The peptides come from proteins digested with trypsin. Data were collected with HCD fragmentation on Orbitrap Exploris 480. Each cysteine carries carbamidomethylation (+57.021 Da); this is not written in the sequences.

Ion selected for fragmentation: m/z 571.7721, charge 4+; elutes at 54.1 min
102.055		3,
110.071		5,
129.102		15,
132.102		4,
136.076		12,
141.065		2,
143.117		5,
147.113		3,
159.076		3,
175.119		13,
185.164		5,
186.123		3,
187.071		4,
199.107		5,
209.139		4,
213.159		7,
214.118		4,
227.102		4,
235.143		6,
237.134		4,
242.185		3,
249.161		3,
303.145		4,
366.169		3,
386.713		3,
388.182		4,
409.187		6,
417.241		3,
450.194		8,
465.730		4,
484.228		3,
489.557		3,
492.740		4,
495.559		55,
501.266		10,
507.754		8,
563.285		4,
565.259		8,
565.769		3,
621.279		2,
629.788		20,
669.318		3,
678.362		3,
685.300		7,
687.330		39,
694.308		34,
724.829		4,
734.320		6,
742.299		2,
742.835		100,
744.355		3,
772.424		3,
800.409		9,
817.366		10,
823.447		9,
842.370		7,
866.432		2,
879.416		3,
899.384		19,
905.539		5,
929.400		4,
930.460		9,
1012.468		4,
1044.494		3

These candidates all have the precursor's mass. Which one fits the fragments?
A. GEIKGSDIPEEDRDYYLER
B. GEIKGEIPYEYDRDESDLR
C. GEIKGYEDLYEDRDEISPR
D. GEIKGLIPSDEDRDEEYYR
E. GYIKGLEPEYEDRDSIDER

The answer is A.

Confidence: 99%
Identified fragments:
102.06  immonium E
136.08  immonium Y
159.08  a2
175.12  y1
186.12  internal KG
187.07  b2
199.11  internal PE-CO
227.10  internal PE
242.19  internal IK
388.18  internal KGSD
417.24  y3
495.56  y11+++
507.75  y7++
563.29  y4-NH3
621.28  y9-NH3++
629.79  y9++
669.32  b7-H2O
685.30  y10-H2O++
687.33  b7
694.31  y10++
734.32  y11-NH3++
742.30  internal PEEDRD
742.84  y11++
772.42  a8
800.41  b8